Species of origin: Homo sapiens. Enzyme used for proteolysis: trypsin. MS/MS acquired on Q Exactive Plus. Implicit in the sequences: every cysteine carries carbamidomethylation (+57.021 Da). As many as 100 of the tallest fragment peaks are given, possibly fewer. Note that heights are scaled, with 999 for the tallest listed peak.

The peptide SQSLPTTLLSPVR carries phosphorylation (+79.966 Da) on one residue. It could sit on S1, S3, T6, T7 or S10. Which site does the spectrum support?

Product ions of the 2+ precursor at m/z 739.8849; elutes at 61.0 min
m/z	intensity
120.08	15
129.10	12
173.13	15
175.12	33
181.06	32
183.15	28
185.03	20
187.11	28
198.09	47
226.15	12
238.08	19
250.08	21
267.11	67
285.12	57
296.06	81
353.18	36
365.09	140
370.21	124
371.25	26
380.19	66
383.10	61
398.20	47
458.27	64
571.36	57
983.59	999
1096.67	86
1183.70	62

The modification lies on S1, hence S[Phospho]QSLPTTLLSPVR. Agreement with b2 at 296.06 and y11 at 1183.70 is found for S1 but not for S3. Ion(s) b2 at 296.06, y9 at 983.59 and y10 at 1096.67: match for S1, no match for T6. Modification at S1 explains b2 at 296.06, y9 at 983.59 and y10 at 1096.67; modification at T7 does not.

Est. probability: 0.99
Annotation:
983.59: y9
365.09: b3-H2O
1096.67: y10
296.06: b2
458.27: y4
1183.70: y11
383.10: b3
285.12: b3-H3PO4
571.36: y5
198.09: b2-H3PO4
398.20: b4-H3PO4
175.12: y1